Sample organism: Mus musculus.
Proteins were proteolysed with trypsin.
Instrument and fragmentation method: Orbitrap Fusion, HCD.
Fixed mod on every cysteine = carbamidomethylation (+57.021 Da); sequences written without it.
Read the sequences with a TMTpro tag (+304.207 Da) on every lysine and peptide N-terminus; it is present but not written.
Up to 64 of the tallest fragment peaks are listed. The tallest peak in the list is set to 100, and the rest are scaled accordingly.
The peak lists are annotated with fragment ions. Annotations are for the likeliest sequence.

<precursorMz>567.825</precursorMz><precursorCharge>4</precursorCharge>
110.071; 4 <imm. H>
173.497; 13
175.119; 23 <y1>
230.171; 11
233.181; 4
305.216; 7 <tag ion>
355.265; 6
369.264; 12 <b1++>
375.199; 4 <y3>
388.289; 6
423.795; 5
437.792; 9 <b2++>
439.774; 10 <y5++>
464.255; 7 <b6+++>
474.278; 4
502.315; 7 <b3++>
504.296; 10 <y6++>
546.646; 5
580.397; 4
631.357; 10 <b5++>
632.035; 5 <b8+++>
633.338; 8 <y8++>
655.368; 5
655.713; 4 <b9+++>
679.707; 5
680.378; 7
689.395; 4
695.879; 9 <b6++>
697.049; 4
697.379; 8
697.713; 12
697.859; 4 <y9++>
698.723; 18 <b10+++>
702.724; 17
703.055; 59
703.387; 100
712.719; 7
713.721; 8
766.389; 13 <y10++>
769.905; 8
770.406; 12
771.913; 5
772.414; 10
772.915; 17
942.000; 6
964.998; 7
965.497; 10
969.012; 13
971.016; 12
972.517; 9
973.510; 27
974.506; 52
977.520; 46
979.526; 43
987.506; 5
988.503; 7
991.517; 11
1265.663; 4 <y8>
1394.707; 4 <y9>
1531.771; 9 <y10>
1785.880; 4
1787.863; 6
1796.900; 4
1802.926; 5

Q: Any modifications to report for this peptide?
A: The answer is no.

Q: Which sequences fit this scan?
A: KHEEEEAKAER
Match probability: 99%
Competing matches: none